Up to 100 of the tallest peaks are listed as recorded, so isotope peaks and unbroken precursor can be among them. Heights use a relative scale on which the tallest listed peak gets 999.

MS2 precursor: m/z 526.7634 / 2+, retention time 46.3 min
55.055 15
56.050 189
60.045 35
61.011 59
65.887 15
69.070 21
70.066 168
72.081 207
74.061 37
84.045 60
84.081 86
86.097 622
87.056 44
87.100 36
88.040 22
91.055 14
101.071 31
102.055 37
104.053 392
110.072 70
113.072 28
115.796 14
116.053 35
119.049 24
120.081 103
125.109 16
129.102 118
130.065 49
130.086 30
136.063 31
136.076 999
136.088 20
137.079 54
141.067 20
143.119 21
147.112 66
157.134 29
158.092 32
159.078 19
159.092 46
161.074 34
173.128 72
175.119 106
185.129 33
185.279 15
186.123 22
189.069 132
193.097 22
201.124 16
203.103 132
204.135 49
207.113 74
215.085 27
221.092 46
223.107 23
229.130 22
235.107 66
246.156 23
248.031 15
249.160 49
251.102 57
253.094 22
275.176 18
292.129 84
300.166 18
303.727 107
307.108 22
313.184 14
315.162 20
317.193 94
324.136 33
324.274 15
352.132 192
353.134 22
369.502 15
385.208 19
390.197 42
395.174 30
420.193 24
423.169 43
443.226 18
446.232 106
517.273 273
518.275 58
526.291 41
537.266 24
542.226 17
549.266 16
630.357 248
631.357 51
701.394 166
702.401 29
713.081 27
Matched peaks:
175.12 → y1 +R
246.16 → y2 +A
317.19 → y3 +A
446.23 → y4 +E
517.27 → y5 +A
630.36 → y6 +L
701.39 → y7 +A
189.07 → b2 +MG
352.13 → b3 +Y
423.17 → b4 +A
158.09 → y1-NH3
229.13 → y2-NH3
300.17 → y3-NH3
161.07 → a2
324.14 → a3
395.17 → a4
157.13 → int(AL-CO)
185.13 → int(AL)
193.10 → int(GY-CO)
207.11 → int(YA-CO)
221.09 → int(GY)
235.11 → int(YA)
292.13 → int(GYA)
385.21 → int(ALAE)
84.05 → imm E-H2O
86.10 → imm L/I
102.06 → imm E
104.05 → imm M
136.08 → imm Y
87.10 → imm L/I 13C
137.08 → imm Y 13C
353.13 → b3 13C
518.28 → y5 13C
631.36 → y6 13C
702.40 → y7 13C
Best match: MGYALAEAAR
P(correct): 0.99
Also possible: none close
Calculated mass: 1051.5121 Da
Precursor mass error: +0.2 ppm
Bond coverage: 8 of 9
Protein match: Coenzyme A biosynthesis bifunctional protein CoaBC (coaBC, A0A3F3GZL4)
Taxon: Fructobacillus tropaeoli
Precursor neutral mass: 1051.512 Da
Order taken from the database: M1-G2

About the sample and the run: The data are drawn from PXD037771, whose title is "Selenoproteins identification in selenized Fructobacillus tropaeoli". Organism: Fructobacillus tropaeoli. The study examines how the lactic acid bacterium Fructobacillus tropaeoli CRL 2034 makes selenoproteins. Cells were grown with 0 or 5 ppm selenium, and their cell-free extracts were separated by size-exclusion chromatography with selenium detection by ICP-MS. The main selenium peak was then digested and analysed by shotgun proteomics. Sample details: strain: CRL 2034; material: cell-free extract; medium: MRSf; time: 24 h growth; extract: size-exclusion chromatography selenium peak fraction, trypsin digest. Protease used: trypsin. Spectra from Q Exactive HF, fragmentation method HCD.